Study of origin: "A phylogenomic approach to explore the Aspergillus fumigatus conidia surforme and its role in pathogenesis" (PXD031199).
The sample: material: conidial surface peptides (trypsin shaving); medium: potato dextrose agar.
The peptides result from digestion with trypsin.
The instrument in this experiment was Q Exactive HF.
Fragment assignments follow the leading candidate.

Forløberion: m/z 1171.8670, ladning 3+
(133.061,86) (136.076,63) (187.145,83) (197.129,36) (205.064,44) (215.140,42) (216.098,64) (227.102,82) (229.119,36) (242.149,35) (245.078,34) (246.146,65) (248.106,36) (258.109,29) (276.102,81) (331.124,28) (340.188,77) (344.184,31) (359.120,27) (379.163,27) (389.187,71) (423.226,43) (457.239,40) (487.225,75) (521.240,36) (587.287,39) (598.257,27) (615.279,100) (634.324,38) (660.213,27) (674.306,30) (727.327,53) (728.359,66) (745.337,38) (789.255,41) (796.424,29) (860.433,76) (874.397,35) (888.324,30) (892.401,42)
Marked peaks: 133.061 y1 +N, 246.146 y2 +L, 521.240 y5 +M[+15.9949]GA, 634.324 y6 +I, 215.140 b2 +TI, 344.184 b3 +E, 674.306 b6 +QSD, 745.337 b7 +A, 892.401 b8 +F, 229.119 y2-NH3, 457.239 y5-CH4SO, 796.424 y8-CH4SO, 197.129 b2-H2O, 727.327 b7-H2O, 874.397 b8-H2O, 187.145 a2, 205.064 internal M[+15.9949]G, 216.098 internal QS, 227.102 internal PE, 242.149 internal QL, 245.078 internal DE, 258.109 internal EQ, 276.102 internal M[+15.9949]GA, 331.124 internal QSD, 340.188 internal PEI, 359.120 internal DQD, 379.163 internal YSQ, 389.187 internal IM[+15.9949]GA, 487.225 internal PEIM[+15.9949], 615.279 internal PEIM[+15.9949]GA, 136.076 immonium Y
Ranking:
1) TIEQSDAFGDEDQDEVLAAYSQLQPEIM[+15.9949]GALN, probability 90%
Modifications: oxidation on M28
Mass error: +0.4 ppm
Explained intensity: 80%
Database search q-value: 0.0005
Protein: Hydrophobic surface binding protein A-domain-containing protein (ALT_0314, A0AAN6BRX2)
Position in protein: 76-107
Observed mass: 3512.579 Da
Stretches of unproven order: T1-I2, Q4-D6, G9-E26, M28-A30